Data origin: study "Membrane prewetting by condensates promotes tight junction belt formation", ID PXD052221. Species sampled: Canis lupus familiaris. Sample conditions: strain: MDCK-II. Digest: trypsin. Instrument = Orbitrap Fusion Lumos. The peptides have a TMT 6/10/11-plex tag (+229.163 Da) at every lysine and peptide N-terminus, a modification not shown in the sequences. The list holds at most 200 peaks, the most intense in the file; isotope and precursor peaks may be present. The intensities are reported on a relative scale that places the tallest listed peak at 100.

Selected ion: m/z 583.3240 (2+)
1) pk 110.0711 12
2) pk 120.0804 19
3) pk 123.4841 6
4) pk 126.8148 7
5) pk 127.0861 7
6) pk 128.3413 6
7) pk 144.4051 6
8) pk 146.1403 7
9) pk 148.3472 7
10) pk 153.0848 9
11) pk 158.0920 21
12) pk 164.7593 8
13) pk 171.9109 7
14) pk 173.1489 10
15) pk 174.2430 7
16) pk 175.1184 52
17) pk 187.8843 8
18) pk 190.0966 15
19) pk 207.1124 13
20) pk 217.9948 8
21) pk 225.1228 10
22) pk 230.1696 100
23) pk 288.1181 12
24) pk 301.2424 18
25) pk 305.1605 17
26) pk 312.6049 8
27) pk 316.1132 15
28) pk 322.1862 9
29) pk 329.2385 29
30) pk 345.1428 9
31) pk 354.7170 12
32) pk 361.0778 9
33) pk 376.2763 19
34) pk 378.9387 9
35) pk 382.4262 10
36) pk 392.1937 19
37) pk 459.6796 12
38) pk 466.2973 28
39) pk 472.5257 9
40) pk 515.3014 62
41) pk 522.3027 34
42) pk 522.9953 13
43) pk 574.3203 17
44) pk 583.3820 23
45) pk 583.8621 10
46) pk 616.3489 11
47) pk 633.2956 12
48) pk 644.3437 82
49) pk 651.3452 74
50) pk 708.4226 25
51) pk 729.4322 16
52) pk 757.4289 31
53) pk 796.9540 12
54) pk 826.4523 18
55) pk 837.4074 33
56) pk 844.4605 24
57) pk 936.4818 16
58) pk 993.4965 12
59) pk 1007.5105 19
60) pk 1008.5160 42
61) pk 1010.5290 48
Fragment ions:
y1	175.1184
y2	322.1862
y4	522.3027
y5	651.3452
y7	837.4074
b1	329.2385
b3	515.3014
b4	644.3437
b5	757.4289
b6	844.4605
y1-NH3	158.0920
y2-NH3	305.1605
y3-NH3	392.1937
b6-H2O	826.4523
a1	301.2424
a4	616.3489
a5	729.4322
p-H2O 2+	574.3203
internal ADE	316.1132
imm(F)	120.0804
tag ion	230.1696
Rank 1: VADEISFR - near certain
Chemical formula: C49[13C]4H85N12[15N]O16 | Calculated monoisotopic mass: 1164.6342 Da | Error: -0.6 ppm | Share of listed intensity explained: 57% | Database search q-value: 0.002 | Order not fixed by the main ion series: A2-D3